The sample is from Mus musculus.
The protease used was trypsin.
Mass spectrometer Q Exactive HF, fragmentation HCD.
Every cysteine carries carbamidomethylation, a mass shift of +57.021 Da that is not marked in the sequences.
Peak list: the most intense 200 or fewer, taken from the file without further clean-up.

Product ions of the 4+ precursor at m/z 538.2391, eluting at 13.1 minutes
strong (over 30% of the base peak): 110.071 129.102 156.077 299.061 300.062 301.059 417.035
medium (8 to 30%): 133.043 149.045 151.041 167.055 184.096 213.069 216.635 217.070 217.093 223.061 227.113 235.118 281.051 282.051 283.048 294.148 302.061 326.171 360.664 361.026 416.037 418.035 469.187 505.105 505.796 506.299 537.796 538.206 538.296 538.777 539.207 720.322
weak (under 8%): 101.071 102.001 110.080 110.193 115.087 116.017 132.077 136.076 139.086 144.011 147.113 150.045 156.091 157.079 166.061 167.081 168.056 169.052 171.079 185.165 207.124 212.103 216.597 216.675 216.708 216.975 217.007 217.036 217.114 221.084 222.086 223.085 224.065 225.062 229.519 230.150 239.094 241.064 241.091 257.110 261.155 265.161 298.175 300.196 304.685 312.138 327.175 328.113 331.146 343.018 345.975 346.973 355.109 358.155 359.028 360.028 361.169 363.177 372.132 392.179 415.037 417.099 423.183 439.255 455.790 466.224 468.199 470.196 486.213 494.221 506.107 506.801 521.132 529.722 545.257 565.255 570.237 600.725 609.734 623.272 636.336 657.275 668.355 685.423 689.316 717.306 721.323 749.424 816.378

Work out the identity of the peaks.
156.077 is y1+, 227.113 is y2+, 358.155 is y3+, 486.213 is y4+, 623.272 is y5+, 312.138 is y5++, 720.322 is y6+, 360.664 is y6++, 372.132 is b3+, 609.734 is b9++, 468.199 is y4-H2O+, 469.187 is y4-NH3+, 355.109 is b3-NH3+, 600.725 is b9-H2O++, 657.275 is b10-H2O++, 133.043 is a1+, 363.177 is internal-PHQ, 565.255 is internal-PHQMA, 101.071 is Imm-Q, 110.071 is Imm-H, 136.076 is Imm-Y, 157.079 is y1+ 13C, 361.169 is y6++ 13C, 721.323 is y6+ 13C

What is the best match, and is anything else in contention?
CPNCGTHYK[+100.0160]LVPHQMAH
Assignment confidence: very strong, 99%